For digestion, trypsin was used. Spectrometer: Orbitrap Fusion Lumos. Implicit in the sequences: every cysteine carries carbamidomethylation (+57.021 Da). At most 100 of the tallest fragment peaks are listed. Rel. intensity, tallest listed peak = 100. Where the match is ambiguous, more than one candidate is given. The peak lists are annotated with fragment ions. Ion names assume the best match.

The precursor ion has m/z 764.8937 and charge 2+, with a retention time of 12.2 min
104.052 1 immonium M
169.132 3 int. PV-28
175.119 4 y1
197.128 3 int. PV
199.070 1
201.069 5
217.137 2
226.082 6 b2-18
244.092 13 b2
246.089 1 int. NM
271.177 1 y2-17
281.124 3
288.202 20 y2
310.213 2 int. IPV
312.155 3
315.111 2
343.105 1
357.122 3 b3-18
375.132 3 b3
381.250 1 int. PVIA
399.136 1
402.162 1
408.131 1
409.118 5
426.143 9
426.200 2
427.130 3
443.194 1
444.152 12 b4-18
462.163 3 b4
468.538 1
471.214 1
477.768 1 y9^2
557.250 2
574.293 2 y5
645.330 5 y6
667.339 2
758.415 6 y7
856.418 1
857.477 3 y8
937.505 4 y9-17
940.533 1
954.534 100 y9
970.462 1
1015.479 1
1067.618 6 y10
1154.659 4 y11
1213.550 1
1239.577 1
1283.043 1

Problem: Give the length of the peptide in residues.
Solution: 14 residues in total.

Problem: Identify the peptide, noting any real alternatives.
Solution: ENMSIPVIANGDIR - very strong

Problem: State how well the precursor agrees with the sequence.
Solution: Theoretical m/z = 764.8930, thus error = +0.9 ppm.

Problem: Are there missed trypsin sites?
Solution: No.

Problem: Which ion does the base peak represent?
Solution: m/z 954.534 represents y9, namely the last 9 residues (PVIANGDIR), charge 1+.